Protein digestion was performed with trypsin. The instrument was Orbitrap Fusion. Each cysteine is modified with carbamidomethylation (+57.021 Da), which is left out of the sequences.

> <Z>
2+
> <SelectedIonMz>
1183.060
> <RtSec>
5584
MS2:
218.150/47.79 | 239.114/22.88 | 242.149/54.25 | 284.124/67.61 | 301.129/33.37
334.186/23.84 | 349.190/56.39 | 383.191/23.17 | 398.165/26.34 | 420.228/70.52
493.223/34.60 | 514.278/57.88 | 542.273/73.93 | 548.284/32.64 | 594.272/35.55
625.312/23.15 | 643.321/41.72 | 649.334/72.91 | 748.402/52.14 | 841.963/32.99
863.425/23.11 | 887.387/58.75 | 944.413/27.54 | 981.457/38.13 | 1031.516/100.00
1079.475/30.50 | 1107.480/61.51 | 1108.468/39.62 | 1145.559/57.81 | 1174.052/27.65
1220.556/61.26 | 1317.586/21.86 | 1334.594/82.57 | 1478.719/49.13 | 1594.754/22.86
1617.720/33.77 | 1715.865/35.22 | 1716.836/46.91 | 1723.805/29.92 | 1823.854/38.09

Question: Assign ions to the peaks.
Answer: 218.150 [y2], 349.190 [y3], 420.228 [y4], 548.284 [y5], 649.334 [y6], 748.402 [y7], 863.425 [y8], 1031.516 [y10], 1145.559 [y11], 1478.719 [y14], 1823.854 [y17], 242.149 [b3], 542.273 [b5], 643.321 [b6], 887.387 [b8], 944.413 [b9], 1107.480 [b10], 1220.556 [b11], 1334.594 [b12], 1617.720 [b15], 625.312 [b6-H2O], 1317.586 [b12-NH3], 514.278 [a5], 1079.475 [a10], 1174.052 [p-H2O 2+], 239.114 [int. HT], 284.124 [int. PAD], 301.129 [int. YH], 383.191 [int. PADV], 398.165 [int. NPAD]

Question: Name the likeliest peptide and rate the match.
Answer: GAIYHTEDGYINPADVTQAMAK, probability 0.99